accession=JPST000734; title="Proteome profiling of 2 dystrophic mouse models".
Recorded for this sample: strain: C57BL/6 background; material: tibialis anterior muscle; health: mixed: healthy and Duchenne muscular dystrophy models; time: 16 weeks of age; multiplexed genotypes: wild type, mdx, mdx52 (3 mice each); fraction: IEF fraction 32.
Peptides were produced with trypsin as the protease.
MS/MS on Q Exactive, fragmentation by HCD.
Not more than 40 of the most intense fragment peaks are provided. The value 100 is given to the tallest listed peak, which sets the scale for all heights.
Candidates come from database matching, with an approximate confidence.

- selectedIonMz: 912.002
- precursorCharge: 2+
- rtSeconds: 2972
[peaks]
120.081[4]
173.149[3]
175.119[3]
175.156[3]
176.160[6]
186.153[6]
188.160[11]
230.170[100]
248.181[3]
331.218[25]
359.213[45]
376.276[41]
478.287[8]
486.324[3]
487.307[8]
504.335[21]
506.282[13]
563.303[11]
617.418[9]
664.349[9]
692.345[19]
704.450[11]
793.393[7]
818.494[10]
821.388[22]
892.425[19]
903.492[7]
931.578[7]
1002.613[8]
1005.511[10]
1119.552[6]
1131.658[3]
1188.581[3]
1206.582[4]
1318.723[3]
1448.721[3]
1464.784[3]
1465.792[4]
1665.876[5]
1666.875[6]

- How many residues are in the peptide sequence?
  Its length is 12 residues.

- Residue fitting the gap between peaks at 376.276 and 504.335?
  The gap comes to 128.059. The residue that fits is glutamine (Q), residue mass 128.059.

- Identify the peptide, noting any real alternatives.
  * (tmt)-EFGEEALNSLQK(tmt), confident

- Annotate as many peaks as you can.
  120.081 immonium F; 230.170 tag ion; 331.218 a1+; 359.213 b1+; 376.276 y1+; 478.287 a2+; 486.324 y2-H2O+; 487.307 y2-NH3+; 504.335 y2+; 506.282 b2+; 563.303 b3+; 617.418 y3+; 664.349 a4+; 692.345 b4+; 704.450 y4+; 793.393 a5+; 818.494 y5+; 821.388 b5+; 892.425 b6+; 903.492 prec-NH3++; 931.578 y6+; 1002.613 y7+; 1005.511 b7+; 1119.552 b8+; 1131.658 y8+; 1188.581 b9-H2O+; 1206.582 b9+; 1464.784 y11+; 1465.792 y11+ M+1

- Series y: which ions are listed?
  y1, y2, y3, y4, y5, y6, y7, y8 and y11.

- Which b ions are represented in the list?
  b1, b2, b3, b4, b5, b6, b7, b8 and b9.

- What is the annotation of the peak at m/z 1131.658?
  Peak at m/z 1131.658, assigned y8+: the last 8 residues (EALNSLQK), charge 1+.